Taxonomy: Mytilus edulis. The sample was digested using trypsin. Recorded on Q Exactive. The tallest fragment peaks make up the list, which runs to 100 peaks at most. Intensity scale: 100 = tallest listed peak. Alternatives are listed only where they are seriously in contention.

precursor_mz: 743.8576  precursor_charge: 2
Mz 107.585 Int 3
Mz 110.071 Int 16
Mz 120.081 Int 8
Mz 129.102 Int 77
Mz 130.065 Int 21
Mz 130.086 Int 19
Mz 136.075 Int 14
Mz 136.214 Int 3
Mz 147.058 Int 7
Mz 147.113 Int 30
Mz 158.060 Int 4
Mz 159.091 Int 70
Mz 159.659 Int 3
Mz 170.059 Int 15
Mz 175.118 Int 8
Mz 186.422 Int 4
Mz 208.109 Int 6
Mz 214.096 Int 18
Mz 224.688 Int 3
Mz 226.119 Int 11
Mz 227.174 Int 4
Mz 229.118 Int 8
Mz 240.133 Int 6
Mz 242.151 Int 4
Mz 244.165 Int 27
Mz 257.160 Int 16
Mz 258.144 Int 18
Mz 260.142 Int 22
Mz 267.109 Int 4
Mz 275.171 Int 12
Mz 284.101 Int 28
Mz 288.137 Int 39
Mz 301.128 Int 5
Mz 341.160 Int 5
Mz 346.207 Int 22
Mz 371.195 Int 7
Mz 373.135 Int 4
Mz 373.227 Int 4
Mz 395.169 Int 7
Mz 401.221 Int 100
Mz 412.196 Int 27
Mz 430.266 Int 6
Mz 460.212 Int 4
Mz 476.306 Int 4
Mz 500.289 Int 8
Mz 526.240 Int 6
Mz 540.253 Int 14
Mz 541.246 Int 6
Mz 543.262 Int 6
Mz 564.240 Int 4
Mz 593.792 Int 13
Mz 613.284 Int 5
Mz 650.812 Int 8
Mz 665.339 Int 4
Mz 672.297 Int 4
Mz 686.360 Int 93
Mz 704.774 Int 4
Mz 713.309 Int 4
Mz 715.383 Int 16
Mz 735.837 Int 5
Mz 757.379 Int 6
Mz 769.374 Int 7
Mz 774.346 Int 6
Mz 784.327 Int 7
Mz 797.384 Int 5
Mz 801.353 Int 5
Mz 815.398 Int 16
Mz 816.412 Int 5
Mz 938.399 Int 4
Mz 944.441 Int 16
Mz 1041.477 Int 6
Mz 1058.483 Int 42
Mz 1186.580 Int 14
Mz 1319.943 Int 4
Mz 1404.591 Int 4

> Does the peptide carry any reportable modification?
No modification to report.

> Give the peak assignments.
ion	m/z
y1-H2O	129.10
y1-NH3	130.09
y1	147.11
W immonium	159.09
y2-H2O	257.16
y2-NH3	258.14
y2	275.17
b2-NH3	284.10
b2	301.13
internal PGW	341.16
y3	346.21
internal NEE	373.14
a3	401.22
b3-NH3	412.20
b4-NH3	526.24
internal PGWAQ	540.25
b4	543.26
y10²⁺	593.79
y11²⁺	650.81
b5	672.30
y6	686.36
b6-NH3	784.33
y7-H2O	797.38
b6	801.35
y7	815.40
b8-NH3	938.40
y8	944.44
y9	1058.48
y10	1186.58

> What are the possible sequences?
WNKNEEPGWAQK (confidence 99%)

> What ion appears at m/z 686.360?
m/z 686.360 is identified as y6, representing the last 6 residues (PGWAQK), charge 1+.

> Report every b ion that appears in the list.
b2, b4, b5 and b6.